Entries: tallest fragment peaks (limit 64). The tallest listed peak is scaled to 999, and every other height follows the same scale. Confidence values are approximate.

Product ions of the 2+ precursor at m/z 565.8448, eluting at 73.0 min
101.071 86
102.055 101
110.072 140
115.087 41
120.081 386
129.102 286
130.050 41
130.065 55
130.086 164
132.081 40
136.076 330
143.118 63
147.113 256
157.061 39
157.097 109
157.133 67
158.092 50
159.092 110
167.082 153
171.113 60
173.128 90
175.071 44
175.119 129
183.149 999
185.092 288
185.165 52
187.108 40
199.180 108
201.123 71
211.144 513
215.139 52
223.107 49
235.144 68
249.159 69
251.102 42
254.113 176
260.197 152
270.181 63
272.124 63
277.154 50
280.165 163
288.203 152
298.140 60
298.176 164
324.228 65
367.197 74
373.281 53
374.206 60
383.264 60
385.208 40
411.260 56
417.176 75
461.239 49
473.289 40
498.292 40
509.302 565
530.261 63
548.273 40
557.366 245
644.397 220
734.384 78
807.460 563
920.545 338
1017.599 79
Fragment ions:
  147.11 y1
  260.20 y2
  373.28 y3
  557.37 y5
  644.40 y6
  807.46 y7
  920.55 y8
  1017.60 y9
  509.30 y9²⁺
  211.14 b2
  324.23 b3
  129.10 y1-H2O
  130.09 y1-NH3
  270.18 y5-H2O²⁺
  183.15 a2
  157.10 int SP-CO
  167.08 int SP-H2O
  173.13 int SI-CO
  185.09 int SP
  201.12 int SI
  223.11 int YS-CO
  249.16 int IY-CO
  251.10 int YS
  254.11 int SPS-H2O
  272.12 int SPS
  277.15 int IY
  280.17 int PSI-H2O
  298.18 int PSI
  374.21 int PIY
  385.21 int SPSI
  411.26 int PSII
  461.24 int PIYS
  136.08 imm. Y
Peptide candidates: {"LPIYSPSIIK": "near certain, 99%"}
Modified residues: none
Elemental formula: C55H91N11O14
Theoretical neutral mass: 1129.6747 Da
Error: +0.3 ppm
Matched intensity: 73%
Precursor neutral mass: 1129.675 Da
Order taken from the database: P6-S7

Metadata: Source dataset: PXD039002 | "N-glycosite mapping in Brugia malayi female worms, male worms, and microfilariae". The sample originates from Brugia malayi. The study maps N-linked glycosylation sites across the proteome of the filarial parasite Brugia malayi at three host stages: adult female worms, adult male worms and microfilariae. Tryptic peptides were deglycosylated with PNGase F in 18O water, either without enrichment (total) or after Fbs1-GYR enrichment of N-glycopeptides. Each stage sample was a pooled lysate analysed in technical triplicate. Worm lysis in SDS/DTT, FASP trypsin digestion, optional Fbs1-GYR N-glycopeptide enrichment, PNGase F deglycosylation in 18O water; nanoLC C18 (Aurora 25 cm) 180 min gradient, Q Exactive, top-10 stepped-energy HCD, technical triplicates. Experimental condition: material: microfilariae; time: microfilariae; treatment: PNGase F deglycosylation in 18O water; extract: total tryptic peptides (no enrichment). Proteolytic enzyme: trypsin. Acquisition details: instrument Q Exactive, fragmentation HCD.